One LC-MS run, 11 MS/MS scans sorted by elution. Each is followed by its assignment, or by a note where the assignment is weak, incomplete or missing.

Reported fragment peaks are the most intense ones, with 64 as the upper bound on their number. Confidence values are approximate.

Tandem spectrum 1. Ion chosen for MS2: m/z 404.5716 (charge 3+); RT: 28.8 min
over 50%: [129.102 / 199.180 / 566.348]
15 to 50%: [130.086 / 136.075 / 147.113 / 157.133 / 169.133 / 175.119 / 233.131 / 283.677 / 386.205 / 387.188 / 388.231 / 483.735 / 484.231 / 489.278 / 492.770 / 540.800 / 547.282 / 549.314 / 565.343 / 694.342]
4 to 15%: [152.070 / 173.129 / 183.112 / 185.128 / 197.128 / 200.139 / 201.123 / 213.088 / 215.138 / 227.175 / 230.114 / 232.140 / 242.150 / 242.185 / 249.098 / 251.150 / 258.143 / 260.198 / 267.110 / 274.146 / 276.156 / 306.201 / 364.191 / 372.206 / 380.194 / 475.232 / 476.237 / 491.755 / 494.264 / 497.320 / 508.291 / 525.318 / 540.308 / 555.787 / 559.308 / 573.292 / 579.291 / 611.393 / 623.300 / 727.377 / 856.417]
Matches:
1. ILRNPQTGVGR at M+1	99%
Bonds covered: 7 of 10
Neutral mass: 1210.693 Da (M+1 peak)
Stretches of unproven order: R3-N4, P5-Q6, G8-V9
Assignments: 175.119 y1; 199.180 a2; 227.175 b2; 232.140 y2; 258.143 int TGV; 386.205 int QTGV; 388.231 y4; 489.278 y5; 492.770 y9^2; 497.320 b4; 540.308 y10-H2O^2; 540.800 y10-NH3^2; 549.314 y10^2

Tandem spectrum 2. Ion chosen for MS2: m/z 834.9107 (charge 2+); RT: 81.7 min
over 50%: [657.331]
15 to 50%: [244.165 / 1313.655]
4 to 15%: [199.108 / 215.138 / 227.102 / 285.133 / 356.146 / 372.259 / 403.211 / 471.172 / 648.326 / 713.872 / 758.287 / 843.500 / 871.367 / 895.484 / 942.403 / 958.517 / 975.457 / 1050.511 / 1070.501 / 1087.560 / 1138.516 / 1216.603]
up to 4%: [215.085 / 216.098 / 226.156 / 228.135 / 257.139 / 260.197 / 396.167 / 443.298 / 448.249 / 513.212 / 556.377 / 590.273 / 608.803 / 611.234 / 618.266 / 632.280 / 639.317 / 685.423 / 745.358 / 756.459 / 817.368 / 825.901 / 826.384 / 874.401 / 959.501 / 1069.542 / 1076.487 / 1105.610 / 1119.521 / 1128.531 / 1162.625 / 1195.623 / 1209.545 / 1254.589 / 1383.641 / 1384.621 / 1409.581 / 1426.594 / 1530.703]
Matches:
1. C[Pyro-carbamidomethyl]VLPEEDSAELAKPK	75%
Neutral mass: 1667.807 Da
Assignments: 199.108 int PE-CO; 215.085 a2; 226.156 y2-H2O; 227.102 int PE; 244.165 y2; 356.146 int PEE; 372.259 y3; 443.298 y4; 471.172 int PEED; 556.377 y5; 608.803 y11^2; 648.326 y12-H2O^2; 657.331 y12^2; 685.423 y6; 713.872 y13^2; 756.459 y7; 825.901 prec-H2O^2; 958.517 y9; 1069.542 y10-H2O; 1087.560 y10; 1216.603 y11; 1313.655 y12

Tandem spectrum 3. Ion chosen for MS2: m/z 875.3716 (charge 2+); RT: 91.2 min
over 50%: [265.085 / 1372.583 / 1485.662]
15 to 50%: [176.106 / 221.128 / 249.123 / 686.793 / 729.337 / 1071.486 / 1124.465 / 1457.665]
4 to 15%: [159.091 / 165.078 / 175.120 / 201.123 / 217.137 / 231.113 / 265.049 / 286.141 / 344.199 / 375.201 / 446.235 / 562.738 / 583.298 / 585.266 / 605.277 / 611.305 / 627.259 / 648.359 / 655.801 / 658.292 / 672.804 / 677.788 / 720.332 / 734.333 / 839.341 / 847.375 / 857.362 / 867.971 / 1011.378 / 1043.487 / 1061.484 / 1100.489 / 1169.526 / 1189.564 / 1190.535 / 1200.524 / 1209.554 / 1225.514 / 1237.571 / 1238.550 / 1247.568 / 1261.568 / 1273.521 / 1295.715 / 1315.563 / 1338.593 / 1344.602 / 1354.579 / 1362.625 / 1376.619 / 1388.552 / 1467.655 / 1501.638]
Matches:
1. FTLDC[Carbamidomethyl]THPVEDGIMD	99%
Bonds covered: 8 of 14
Neutral mass: 1748.729 Da
Specificity: one end was not made by the enzyme
Stretches of unproven order: F1-T2, C5-V9, M14-D15
Assignments: 221.128 a2; 231.113 b2-H2O; 249.123 b2; 265.085 y2; 286.141 int DGI; 344.199 b3-H2O; 611.305 int PVEDGI; 658.292 b11^2; 677.788 b12-H2O^2; 686.793 b12^2; 734.333 b13-H2O^2; 857.362 b7-H2O; 1071.486 b9; 1200.524 b10; 1273.521 y11; 1315.563 b11; 1354.579 b12-H2O; 1372.583 b12; 1388.552 y12; 1457.665 a13; 1467.655 b13-H2O; 1485.662 b13; 1501.638 y13

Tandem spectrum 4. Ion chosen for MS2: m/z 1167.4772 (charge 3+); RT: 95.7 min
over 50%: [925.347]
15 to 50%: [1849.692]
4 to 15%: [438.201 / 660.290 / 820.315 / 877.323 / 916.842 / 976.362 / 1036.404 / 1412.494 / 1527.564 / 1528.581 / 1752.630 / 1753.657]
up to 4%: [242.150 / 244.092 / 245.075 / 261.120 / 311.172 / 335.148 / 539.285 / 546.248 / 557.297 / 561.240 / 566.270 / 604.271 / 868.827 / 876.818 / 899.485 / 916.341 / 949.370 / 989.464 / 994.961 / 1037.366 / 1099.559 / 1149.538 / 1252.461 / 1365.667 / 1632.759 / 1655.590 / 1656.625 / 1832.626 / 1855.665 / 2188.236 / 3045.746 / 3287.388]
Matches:
1. LQSLDLSAAAEMTC[Carbamidomethyl]GTPPGADC[Carbamidomethyl]SESEC[Carbamidomethyl]GGPNC[Carbamidomethyl]R at M+2	90%
Bonds covered: 15 of 32
Neutral mass: 3499.410 Da (M+2 peak)
Stretches of unproven order: L1-Q2, S3-D5, L6-A9, A10-E11, M12-T16, G19-D21, S23-E24, P30-N31, C32-R33
Assignments: 242.150 b2; 244.092 int GAD; 311.172 b3-H2O; 335.148 y2; 438.201 int PPGAD; 539.285 b5-H2O; 546.248 y4; 557.297 b5; 660.290 y6; 820.315 y7; 876.818 y16^2; 877.323 y16^2 isotope; 899.485 b9; 916.341 y17-H2O^2; 916.842 y17-NH3^2; 925.347 y17^2; 949.370 y8; 1036.404 y9; 1099.559 b11; 1252.461 y11; 1412.494 y12; 1655.590 y15; 1752.630 y16; 1849.692 y17

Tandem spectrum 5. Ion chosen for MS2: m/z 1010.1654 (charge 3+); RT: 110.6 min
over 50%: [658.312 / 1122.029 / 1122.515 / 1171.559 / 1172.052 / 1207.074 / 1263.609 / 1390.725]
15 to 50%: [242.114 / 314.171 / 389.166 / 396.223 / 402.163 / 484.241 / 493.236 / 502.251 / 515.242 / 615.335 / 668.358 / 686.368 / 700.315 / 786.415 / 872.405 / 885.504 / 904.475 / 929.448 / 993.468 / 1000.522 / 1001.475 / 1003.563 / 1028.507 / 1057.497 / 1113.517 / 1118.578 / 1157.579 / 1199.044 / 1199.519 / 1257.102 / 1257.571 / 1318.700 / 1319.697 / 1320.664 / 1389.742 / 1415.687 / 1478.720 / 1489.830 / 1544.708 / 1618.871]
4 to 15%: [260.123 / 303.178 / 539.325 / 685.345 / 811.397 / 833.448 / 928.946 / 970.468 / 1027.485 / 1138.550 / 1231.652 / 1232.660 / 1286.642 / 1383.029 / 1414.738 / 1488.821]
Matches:
1. TSAELLAVEQELAQEEEEELKPEEQR at M+1	90%
Bonds covered: 15 of 25
Neutral mass: 3027.474 Da (M+1 peak)
Stretches of unproven order: T1-A3, A13-Q14, E18-L20, P22-E24, Q25-R26
Assignments: 242.114 b3-H2O; 260.123 b3; 303.178 y2; 314.171 int AEL; 389.166 b4; 484.241 b5-H2O; 502.251 b5; 615.335 b6; 658.312 y5; 668.358 b7-H2O; 686.368 b7; 786.415 y6; 872.405 y14^2; 928.946 y15^2; 929.448 y15^2 isotope; 993.468 y16^2; 1057.497 y17^2; 1113.517 y18-NH3^2; 1122.029 y18^2; 1157.579 y9; 1171.559 y19^2; 1172.052 y19^2 isotope; 1207.074 y20^2; 1263.609 y21^2; 1544.708 y12

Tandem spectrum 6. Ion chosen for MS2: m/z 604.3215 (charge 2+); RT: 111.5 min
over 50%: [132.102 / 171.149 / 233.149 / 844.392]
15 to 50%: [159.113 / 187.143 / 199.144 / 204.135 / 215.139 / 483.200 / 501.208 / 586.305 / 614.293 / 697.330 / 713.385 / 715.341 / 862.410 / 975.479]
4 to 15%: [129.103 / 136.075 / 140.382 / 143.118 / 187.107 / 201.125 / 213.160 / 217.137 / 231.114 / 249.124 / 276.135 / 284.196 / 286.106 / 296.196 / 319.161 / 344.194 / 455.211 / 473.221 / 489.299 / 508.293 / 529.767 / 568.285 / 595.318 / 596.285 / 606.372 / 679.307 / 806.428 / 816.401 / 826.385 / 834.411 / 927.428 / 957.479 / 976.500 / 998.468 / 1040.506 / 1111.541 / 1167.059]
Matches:
1. EFSHITFLTI	99%
Bonds covered: 6 of 9
Neutral mass: 1206.628 Da
Specificity: one end was not made by the enzyme
Stretches of unproven order: E1-H4
Assignments: 132.102 y1; 215.139 y2-H2O; 233.149 y2; 249.124 a2; 483.200 b4-H2O; 501.208 b4; 529.767 b9-H2O^2; 595.318 prec-H2O^2; 596.285 b5-H2O; 614.293 b5; 697.330 b6-H2O; 715.341 b6; 834.411 a7; 844.392 b7-H2O; 862.410 b7; 957.479 b8-H2O

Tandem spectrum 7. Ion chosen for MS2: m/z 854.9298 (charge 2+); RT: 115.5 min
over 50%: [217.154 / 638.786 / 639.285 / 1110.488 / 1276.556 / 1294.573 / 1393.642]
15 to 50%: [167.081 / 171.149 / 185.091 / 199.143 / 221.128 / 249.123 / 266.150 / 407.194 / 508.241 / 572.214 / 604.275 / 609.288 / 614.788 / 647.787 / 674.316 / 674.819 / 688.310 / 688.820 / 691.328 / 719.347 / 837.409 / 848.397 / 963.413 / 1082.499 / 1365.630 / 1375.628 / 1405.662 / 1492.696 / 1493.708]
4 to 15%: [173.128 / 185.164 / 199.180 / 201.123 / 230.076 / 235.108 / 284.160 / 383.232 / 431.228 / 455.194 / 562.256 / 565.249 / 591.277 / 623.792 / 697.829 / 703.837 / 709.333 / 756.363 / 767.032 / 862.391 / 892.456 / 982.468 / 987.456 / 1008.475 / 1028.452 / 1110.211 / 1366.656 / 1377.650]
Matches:
1. TFYGLHEDFPSVVVV	99%
Bonds covered: 9 of 14
Neutral mass: 1707.845 Da
Specificity: one end was not made by the enzyme
Stretches of unproven order: T1-F2, Y3-H6
Assignments: 167.081 int PS-H2O; 185.091 int PS; 199.143 y2-H2O; 217.154 y2; 221.128 a2; 249.123 b2; 266.150 int PSV-H2O; 284.160 int PSV; 431.228 int FPSV; 604.275 b10^2; 638.786 b11-H2O^2; 639.285 b11-H2O^2 isotope; 647.787 b11^2; 688.310 b12-H2O^2; 719.347 b6; 848.397 b7; 963.413 b8; 1082.499 a9; 1110.488 b9; 1276.556 b11-H2O; 1294.573 b11; 1375.628 b12-H2O; 1393.642 b12; 1492.696 b13; 1493.708 b13 isotope

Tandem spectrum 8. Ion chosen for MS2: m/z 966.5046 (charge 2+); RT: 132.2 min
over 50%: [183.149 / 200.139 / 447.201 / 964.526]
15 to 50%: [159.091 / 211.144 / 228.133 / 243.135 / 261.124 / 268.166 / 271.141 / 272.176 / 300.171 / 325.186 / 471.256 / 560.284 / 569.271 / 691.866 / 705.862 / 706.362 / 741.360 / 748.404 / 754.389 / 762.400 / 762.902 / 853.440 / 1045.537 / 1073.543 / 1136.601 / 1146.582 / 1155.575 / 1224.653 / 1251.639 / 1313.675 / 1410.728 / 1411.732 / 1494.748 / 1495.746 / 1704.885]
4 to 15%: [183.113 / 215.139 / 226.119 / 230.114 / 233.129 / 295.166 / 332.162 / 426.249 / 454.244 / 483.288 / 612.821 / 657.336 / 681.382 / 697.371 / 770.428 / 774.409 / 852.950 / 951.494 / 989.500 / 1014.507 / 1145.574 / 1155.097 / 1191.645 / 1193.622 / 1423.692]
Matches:
1. NLPLGWDGKPIPYWLY	99%
Bonds covered: 8 of 15
Neutral mass: 1930.995 Da
Specificity: one end was not made by the enzyme
Stretches of unproven order: N1-L2, G5-W6, G8-K9, P10-I11, P12-W14, L15-Y16
Assignments: 159.091 immonium W; 200.139 a2; 228.133 b2; 268.166 int PLG; 295.166 y2; 325.186 b3; 447.201 int PYW; 454.244 int PLGW; 560.284 int IPYW; 569.271 int PLGWD; 657.336 int PIPYW; 681.382 b6; 741.360 y5; 770.428 int PIPYWL; 852.950 y14^2; 951.494 y7; 1136.601 y9; 1191.645 b11; 1251.639 y10; 1494.748 y12; 1495.746 y12 isotope; 1704.885 y14

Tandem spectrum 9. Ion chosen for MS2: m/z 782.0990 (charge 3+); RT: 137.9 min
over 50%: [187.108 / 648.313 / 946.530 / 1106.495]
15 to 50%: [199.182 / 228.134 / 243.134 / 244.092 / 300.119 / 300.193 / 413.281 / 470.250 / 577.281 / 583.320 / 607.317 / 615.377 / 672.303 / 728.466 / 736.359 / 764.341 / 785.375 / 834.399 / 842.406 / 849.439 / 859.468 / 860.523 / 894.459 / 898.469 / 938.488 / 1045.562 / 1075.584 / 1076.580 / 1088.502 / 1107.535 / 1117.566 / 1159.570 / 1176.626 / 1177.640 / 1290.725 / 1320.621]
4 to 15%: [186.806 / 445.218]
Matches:
1. SVILEVNEAVLTESMIQNLIK at M+1	85%
Bonds covered: 8 of 20
Neutral mass: 2343.275 Da (M+1 peak)
Stretches of unproven order: S1-V2, E5-L11, S14-M15, Q17-K21
Assignments: 187.108 b2; 300.193 b3; 413.281 b4; 615.377 y5; 728.466 y6; 938.488 b9-NH3; 946.530 y8; 1075.584 y9; 1076.580 y9 isotope; 1176.626 y10

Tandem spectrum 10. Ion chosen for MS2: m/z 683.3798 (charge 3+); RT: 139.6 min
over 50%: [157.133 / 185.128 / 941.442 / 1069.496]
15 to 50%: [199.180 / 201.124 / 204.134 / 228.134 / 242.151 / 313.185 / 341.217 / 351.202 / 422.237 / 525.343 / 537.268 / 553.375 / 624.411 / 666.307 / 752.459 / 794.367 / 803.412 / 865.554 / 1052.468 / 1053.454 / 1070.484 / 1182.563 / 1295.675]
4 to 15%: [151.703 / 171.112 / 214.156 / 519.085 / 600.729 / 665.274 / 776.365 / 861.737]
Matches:
1. ALAGLVVQLLQFQEDAFGK at M+1	99%
Bonds covered: 14 of 18
Neutral mass: 2047.118 Da (M+1 peak)
Stretches of unproven order: A1-L2, A3-G4, L5-V6, G18-K19
Assignments: 157.133 a2; 171.112 int GL; 185.128 b2; 204.134 y2; 214.156 int QL-CO; 228.134 int VQ; 242.151 int QL; 313.185 b4; 341.217 int VQL; 351.202 y3; 422.237 y4; 525.343 b6; 537.268 y5; 624.411 b7; 666.307 y6; 752.459 b8; 776.365 y7-H2O; 794.367 y7; 865.554 b9; 941.442 y8; 1052.468 y9-NH3; 1069.496 y9; 1182.563 y10; 1295.675 y11

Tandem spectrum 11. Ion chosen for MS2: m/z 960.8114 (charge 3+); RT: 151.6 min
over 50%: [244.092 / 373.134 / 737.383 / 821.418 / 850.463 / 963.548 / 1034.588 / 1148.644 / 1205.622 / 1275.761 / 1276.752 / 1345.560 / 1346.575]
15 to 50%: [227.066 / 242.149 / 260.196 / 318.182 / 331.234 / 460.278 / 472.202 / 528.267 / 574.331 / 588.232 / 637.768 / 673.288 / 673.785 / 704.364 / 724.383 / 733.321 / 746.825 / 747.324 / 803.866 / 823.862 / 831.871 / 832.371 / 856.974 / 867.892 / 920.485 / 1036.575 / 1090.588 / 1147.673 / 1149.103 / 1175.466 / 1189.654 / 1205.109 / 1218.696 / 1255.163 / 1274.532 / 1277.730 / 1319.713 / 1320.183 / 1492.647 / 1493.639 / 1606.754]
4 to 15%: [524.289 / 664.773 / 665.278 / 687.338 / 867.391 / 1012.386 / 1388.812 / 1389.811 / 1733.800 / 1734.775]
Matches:
1. DQEVNFQEYVAFLGALALIYNEALK + a sodium ion in place of a proton (+21.982 Da) (site open)	90%
Neutral mass: 2879.412 Da
Assignments: 227.066 b2-NH3; 242.149 int LGA; 244.092 b2; 260.196 y2; 318.182 int VAF; 331.234 y3; 373.134 b3; 460.278 y4; 472.202 b4; 574.331 y10^2; 733.321 b6; 737.383 y6; 850.463 y7; 963.548 y8; 1012.386 b8; 1034.588 y9; 1147.673 y10; 1175.466 b9; 1205.109 y21^2; 1218.696 y11; 1274.532 b10; 1345.560 b11; 1346.575 b11 isotope; 1388.812 y13; 1389.811 y13 isotope; 1492.647 b12; 1493.639 b12 isotope; 1733.800 b15

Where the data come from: The sample was prepared from Cricetulus griseus. Experimental condition: strain: CHO-K1 (monoclonal antibody producing); material: cells; medium: SFM-II; treatment: 37 °C (no shift). Digest: trypsin. Acquisition details: instrument Orbitrap Eclipse, fragmentation HCD.